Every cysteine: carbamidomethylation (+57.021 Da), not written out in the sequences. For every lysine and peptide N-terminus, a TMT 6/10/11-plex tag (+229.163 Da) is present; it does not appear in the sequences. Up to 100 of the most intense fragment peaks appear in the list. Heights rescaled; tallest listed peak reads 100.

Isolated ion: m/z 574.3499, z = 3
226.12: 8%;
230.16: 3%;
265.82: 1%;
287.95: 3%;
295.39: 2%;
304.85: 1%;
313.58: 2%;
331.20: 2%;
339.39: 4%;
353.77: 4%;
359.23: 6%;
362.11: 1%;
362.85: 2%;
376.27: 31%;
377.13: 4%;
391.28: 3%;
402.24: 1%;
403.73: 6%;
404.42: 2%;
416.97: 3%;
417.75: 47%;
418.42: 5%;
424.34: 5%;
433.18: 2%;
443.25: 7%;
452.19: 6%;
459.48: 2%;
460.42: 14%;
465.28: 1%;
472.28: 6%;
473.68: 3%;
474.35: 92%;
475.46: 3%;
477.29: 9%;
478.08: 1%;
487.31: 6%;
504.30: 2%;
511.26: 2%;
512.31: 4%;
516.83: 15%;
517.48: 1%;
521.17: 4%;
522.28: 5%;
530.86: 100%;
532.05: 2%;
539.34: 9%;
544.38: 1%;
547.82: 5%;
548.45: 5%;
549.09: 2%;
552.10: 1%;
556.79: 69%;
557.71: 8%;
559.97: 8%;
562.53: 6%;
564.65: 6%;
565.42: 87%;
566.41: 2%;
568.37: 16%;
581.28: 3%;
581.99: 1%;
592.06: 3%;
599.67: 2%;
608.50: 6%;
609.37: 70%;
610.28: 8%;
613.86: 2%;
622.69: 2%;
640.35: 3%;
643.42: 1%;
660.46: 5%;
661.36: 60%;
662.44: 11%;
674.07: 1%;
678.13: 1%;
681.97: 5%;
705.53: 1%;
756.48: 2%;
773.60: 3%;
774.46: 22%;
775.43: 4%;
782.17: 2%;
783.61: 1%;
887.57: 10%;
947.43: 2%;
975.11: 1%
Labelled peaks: 376.27: y1 +K | 477.29: y2 +T | 661.36: y4 +SP | 774.46: y5 +L | 887.57: y6 +L | 556.79: y8++ +PQ | 681.97: y10++ +LH | 472.28: b2 +EL | 609.37: b3 +H | 417.75: b5++ +PQ | 474.35: b6++ +L | 530.86: b7++ +L | 565.42: b8-H2O++ | 581.28: a3 | 568.37: precursor-H2O+++ | 377.13: y1 isotope | 610.28: b3 isotope | 662.44: y4 isotope | 775.43: y5 isotope
Peptide: ELHPQLLSPTK (99%)
Mods: only the fixed ones
Formula: C73[13C]8H135N17[15N]2O21
Precursor mass error: -0.6 ppm
Bonds covered: 8 of 10
Observed mass: 1720.028 Da

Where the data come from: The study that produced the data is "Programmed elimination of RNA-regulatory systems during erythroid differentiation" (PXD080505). The study covers Homo sapiens and Mus musculus. Sample details: material: sorted blood reticulocytes; method: TMT multiplexed, SPS-MS3 with FAIMS; fraction: BPRP fraction 10. The digestion used trypsin. The technique used to fragment the peptides was CID. Low-resolution MS/MS; allow 0.5 m/z on fragment masses.